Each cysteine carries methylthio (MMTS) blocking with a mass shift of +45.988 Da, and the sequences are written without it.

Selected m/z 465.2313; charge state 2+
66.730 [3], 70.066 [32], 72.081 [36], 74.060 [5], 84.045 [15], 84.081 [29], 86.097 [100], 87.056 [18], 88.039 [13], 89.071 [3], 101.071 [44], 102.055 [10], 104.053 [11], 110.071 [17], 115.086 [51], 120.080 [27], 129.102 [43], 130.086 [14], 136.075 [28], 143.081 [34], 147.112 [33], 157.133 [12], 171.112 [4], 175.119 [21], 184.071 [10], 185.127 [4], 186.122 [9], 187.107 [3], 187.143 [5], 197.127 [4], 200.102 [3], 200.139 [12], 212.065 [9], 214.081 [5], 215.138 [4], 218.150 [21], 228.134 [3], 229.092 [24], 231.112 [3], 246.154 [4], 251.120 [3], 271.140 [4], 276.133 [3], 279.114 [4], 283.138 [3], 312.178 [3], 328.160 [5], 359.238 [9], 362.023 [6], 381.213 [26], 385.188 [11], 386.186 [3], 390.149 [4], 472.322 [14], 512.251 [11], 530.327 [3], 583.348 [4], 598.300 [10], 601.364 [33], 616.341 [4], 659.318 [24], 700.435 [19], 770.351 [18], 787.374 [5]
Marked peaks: imm Q-NH3 at 84.045, imm K-NH3 at 84.081, imm Q at 101.071, imm M at 104.053, a(2) at 115.086, imm F at 120.080, y(1)-H2O at 129.102, y(1)-NH3 at 130.086, imm Y at 136.075, b(2) at 143.081, y(1) at 147.112, y(2)-H2O at 200.139, y(2) at 218.150, b(3) at 271.140, y(3) at 381.213, y(4) at 512.251, y(5) at 659.318, y(6)-NH3 at 770.351, y(6) at 787.374
Peptide call: AAQFMYAK
Reliability: very strong
Not ruled out: none close
Mods: none
Explained intensity: 47%
Bonds covered: 6 of 7
Organism: Saccharomyces cerevisiae
Precursor neutral mass: 928.448 Da
Stretches of unproven order: none

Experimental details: Derived from Saccharomyces cerevisiae. Conditions of this sample: material: whole cell lysate, affinity pulldown eluate; medium: YPD; time: mid-exponential phase. Cleaved with trypsin. Measured on Q Exactive.